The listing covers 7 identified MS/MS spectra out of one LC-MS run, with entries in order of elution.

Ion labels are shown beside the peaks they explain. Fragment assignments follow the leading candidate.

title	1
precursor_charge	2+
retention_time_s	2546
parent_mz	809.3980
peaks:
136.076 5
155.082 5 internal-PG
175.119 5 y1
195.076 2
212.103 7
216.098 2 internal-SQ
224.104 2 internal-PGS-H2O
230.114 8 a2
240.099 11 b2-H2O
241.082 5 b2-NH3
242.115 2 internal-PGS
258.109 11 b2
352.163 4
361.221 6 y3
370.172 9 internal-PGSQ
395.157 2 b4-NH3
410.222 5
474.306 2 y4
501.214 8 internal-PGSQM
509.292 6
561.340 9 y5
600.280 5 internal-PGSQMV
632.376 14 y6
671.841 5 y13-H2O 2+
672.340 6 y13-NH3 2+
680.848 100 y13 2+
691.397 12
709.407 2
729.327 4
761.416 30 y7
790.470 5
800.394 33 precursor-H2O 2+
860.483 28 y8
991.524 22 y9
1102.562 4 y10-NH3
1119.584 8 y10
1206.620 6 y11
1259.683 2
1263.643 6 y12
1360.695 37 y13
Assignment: QEPGSQMVEASLSVR (confidence 99%)
Precursor mass error: -0.8 ppm | Bond coverage: 12 of 14 | Taxon: Homo sapiens

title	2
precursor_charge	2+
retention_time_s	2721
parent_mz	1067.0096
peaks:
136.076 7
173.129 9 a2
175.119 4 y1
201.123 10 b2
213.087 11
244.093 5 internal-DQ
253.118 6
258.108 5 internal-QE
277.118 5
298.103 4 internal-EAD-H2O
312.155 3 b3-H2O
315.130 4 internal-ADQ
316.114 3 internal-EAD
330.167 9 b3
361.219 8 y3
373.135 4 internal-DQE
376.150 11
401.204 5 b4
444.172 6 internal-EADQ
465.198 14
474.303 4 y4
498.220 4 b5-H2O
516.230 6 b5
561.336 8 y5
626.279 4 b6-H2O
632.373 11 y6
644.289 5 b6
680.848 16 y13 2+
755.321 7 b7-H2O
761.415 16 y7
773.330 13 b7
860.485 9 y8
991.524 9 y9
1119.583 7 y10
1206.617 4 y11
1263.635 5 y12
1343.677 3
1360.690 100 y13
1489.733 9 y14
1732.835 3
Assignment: SLEADQEPGSQMVEASLSVR (confidence 99%)
Precursor mass error: -0.4 ppm | Bond coverage: 17 of 19 | Taxon: Homo sapiens

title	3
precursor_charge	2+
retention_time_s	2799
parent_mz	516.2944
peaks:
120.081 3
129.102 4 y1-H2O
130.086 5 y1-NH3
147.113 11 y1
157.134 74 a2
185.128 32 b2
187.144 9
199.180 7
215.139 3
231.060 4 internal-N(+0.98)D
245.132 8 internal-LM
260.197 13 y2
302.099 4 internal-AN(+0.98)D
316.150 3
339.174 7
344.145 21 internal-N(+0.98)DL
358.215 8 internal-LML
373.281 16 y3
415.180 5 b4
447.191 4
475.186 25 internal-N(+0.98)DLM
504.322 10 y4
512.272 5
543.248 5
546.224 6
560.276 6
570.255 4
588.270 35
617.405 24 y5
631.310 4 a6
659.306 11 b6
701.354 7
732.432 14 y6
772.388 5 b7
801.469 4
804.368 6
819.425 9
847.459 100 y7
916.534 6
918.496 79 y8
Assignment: LAN(+0.98)DLMLIK (confidence 99%)
Precursor mass error: +0.9 ppm | Bond coverage: 8 of 8 | Taxon: Homo sapiens

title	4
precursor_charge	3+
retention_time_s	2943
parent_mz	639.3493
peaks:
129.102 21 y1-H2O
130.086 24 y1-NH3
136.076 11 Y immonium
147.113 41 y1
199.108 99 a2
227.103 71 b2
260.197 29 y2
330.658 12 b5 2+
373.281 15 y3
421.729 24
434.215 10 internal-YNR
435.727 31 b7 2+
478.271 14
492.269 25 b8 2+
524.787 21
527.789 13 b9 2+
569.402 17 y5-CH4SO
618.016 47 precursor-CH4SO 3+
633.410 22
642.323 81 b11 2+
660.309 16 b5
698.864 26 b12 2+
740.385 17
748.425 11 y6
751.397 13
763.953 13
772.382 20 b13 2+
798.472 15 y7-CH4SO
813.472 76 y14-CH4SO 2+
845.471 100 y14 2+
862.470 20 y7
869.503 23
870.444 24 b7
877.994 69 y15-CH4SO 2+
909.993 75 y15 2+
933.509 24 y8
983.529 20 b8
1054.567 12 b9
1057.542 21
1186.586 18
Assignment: PEYNRPLLANDLM(+15.99)LIK (confidence 99%)
Precursor mass error: +1.2 ppm | Bond coverage: 12 of 15 | Taxon: Homo sapiens

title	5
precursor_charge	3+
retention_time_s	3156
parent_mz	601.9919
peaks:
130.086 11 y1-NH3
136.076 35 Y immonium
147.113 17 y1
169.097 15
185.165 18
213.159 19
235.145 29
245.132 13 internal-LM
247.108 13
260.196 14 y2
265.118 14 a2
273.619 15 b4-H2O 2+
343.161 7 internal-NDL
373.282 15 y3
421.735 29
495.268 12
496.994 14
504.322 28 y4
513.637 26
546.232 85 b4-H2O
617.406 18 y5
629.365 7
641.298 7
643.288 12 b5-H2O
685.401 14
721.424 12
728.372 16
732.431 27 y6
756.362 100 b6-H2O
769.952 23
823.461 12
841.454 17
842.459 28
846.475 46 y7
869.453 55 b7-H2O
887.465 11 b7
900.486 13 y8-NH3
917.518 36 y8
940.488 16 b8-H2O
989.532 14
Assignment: EYN(+0.98)RPLLANDLMLIK (confidence 99%)
Precursor mass error: -3.4 ppm | Bond coverage: 8 of 14 | Taxon: Homo sapiens

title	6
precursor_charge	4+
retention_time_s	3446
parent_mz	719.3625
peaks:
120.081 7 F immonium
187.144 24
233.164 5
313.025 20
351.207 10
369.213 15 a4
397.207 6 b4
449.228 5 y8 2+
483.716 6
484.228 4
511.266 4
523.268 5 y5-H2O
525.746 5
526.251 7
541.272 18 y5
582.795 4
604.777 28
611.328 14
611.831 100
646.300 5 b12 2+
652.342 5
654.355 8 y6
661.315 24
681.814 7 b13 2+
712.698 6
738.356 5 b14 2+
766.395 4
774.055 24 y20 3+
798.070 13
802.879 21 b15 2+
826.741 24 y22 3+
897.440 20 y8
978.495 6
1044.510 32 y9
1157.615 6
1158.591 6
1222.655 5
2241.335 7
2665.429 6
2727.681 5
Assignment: (-17.03)-QATISAPHMHAYALELLFDQLHEGAK (confidence 90%)
Precursor mass error: +1.3 ppm | Bond coverage: 10 of 25 | Taxon: Homo sapiens

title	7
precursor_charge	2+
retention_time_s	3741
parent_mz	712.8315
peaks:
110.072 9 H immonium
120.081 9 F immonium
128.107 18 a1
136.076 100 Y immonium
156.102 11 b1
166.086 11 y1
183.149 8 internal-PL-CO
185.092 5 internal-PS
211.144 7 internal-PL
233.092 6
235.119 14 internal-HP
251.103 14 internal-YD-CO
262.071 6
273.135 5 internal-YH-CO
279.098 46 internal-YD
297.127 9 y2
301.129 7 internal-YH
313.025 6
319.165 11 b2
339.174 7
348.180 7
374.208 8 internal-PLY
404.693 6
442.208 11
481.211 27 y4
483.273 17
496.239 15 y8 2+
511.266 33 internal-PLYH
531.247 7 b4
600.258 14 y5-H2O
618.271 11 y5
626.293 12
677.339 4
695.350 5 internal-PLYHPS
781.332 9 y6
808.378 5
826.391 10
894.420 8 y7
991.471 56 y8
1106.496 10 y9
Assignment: (+42.01)-LYDPLYHPSMF (confidence 99%)
Precursor mass error: +0.2 ppm | Bond coverage: 9 of 10 | Taxon: Homo sapiens

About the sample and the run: The sample analysed here came from Homo sapiens. Frag. method: HCD.